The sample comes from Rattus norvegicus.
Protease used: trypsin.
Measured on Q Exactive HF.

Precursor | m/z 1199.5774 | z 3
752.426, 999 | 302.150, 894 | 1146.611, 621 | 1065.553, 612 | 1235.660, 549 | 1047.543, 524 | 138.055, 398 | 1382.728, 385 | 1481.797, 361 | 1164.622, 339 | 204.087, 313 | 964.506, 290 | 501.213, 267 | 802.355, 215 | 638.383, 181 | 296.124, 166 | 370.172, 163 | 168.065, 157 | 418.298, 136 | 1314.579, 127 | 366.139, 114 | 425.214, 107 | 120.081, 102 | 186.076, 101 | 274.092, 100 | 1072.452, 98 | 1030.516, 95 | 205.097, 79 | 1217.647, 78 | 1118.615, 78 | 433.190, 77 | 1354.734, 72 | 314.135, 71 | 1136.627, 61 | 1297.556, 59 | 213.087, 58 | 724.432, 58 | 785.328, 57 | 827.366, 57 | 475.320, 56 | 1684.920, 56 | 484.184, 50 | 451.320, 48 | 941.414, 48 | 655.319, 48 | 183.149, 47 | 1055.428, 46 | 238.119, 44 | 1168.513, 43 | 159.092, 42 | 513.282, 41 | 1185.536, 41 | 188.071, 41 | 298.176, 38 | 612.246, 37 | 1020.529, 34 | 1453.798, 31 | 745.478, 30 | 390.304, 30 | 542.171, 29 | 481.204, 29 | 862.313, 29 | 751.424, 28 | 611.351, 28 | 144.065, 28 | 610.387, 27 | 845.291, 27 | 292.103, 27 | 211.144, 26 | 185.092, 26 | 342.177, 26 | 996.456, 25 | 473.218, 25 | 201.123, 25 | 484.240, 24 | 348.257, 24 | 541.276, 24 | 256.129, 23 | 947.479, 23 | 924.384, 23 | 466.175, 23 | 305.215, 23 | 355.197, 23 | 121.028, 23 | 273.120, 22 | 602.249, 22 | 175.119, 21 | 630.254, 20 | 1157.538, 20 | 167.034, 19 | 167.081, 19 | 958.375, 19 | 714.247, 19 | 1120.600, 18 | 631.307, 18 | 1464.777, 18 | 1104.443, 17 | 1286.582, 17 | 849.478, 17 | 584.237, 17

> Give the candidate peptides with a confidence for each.
[TMTpro]-IGYNPDTVAFVPISGWNGDNMLEPSANMPW
Confidence: 99%

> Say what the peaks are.
* 120.081 = F immonium
* 159.092 = W immonium
* 167.081 = internal PS-H2O
* 183.149 = internal PI-CO
* 185.092 = internal PS
* 201.123 = internal TV
* 205.097 = y1
* 211.144 = internal PI
* 213.087 = internal PD
* 238.119 = internal PSA-H2O
* 256.129 = internal PSA
* 273.120 = internal SAN
* 296.124 = internal PDT-H2O
* 298.176 = internal PIS
* 302.150 = y2
* 305.215 = intact tag
* 314.135 = internal PDT
* 355.197 = internal PISG
* 370.172 = internal PSAN
* 390.304 = a1
* 418.298 = b1
* 433.190 = y3
* 475.320 = b2
* 484.240 = internal PDTVA
* 501.213 = internal PSANM
* 541.276 = internal PISGW
* 610.387 = a3
* 631.307 = internal PDTVAF
* 638.383 = b3
* 655.319 = internal PISGWN
* 724.432 = a4
* 752.426 = b4
* 785.328 = y7-NH3
* 802.355 = y7
* 849.478 = b5
* 947.479 = b6-NH3
* 964.506 = b6
* 1047.543 = b7-H2O
* 1065.553 = b7
* 1136.627 = a8
* 1146.611 = b8-H2O
* 1164.622 = b8
* 1217.647 = b9-H2O
* 1235.660 = b9
* 1354.734 = a10
* 1382.728 = b10
* 1453.798 = a11
* 1464.777 = b11-NH3
* 1481.797 = b11

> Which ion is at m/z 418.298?
At m/z 418.298 the ion is b1, which denotes the first residue (I), charge 1+.

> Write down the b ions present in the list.
b1, b2, b3, b4, b5, b6, b7, b8, b9, b10 and b11.

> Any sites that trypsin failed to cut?
No.